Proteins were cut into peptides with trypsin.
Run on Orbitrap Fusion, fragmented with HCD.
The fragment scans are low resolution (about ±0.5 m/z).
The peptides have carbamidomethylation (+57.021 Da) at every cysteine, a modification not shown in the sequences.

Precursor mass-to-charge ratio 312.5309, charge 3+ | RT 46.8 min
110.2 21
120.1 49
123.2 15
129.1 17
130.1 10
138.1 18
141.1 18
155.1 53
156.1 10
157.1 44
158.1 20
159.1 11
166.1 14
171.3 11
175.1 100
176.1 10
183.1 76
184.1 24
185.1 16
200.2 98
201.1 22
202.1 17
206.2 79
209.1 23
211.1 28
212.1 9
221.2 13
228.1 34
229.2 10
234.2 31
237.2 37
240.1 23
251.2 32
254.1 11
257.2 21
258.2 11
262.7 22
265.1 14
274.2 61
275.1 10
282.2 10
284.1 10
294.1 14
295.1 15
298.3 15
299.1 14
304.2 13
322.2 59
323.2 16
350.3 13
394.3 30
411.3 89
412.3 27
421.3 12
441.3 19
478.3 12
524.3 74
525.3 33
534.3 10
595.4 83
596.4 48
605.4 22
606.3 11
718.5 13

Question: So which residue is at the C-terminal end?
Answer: That is arginine (R).

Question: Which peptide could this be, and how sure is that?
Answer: INLALHVR [probable]

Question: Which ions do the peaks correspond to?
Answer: {"110.2": "imm(H)", "157.1": "y1-H2O", "175.1": "y1", "200.2": "a2", "211.1": "b2-NH3", "228.1": "b2", "237.2": "y6^3", "257.2": "y2-NH3", "262.7": "y4^2", "274.2": "y2", "298.3": "y5^2", "394.3": "y3-NH3 or b4-H2O", "411.3": "y3", "524.3": "y4", "595.4": "y5"}

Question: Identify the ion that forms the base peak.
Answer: The peak at m/z 175.1 is y1: the last residue (R), charge 1+.

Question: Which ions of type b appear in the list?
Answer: b2.